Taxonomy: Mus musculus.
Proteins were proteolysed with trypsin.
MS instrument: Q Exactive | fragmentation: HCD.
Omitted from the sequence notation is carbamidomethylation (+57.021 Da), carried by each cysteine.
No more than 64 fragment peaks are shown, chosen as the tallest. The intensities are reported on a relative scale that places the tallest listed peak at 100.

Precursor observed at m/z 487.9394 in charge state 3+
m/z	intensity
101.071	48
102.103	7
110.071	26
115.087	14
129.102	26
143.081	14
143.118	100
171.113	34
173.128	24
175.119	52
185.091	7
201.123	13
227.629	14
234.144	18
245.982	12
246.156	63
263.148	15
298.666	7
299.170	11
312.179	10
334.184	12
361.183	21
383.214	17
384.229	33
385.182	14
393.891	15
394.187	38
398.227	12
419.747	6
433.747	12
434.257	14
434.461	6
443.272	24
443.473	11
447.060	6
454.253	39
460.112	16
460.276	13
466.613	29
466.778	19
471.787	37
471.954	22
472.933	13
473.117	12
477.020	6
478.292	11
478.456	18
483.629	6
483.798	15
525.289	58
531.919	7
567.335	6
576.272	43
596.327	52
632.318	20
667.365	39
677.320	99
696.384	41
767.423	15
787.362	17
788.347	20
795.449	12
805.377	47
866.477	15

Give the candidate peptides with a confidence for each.
* RPK(gg)AEVAAAAAHR 0.99

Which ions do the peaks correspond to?
y1 at 175.119 | y2 at 312.179 | y3 at 383.214 | y4 at 454.253 | y4²⁺ at 227.629 | y5 at 525.289 | y5²⁺ at 263.148 | y6 at 596.327 | y6²⁺ at 298.666 | y7 at 667.365 | y7²⁺ at 334.184 | b4 at 567.335 | b5 at 696.384 | b6 at 795.449 | b6²⁺ at 398.227 | b7 at 866.477 | b7²⁺ at 433.747 | b3-H2O at 478.292 | imm H at 110.071